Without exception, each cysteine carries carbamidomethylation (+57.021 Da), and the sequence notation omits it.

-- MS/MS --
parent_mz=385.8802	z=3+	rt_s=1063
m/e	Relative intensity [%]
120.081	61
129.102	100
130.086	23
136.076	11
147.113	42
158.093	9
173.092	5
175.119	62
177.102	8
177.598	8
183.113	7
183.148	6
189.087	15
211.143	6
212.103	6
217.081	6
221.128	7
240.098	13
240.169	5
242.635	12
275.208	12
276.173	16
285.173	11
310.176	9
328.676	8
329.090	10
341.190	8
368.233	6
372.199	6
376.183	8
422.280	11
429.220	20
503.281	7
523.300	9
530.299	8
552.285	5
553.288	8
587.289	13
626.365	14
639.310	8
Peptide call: RQSGTGFFKK
Posterior probability: 99%
Next best: none close
Modifications: none; Error: -0.8 ppm; Intensity explained: 53%; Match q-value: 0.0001; Residues the ladder does not order: R1-S3
Fragment ions: 147.11 (y1 +K); 275.21 (y2 +K); 422.28 (y3 +F); 285.17 (y4^2+ +F); 626.37 (y5 +G); 372.20 (b3 +RQS); 429.22 (b4 +G); 587.29 (b6 +TG); 129.10 (y1-H2O); 130.09 (y1-NH3); 177.60 (b3-H2O^2+); 120.08 (imm(F))

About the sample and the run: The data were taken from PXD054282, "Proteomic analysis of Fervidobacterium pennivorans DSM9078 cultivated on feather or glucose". The sample derives from Fervidobacterium pennivorans DSM 9078. Sample details: strain: DSM 9078; genome: CP003260. Digestion: trypsin. MS/MS acquired on Orbitrap Exploris 480.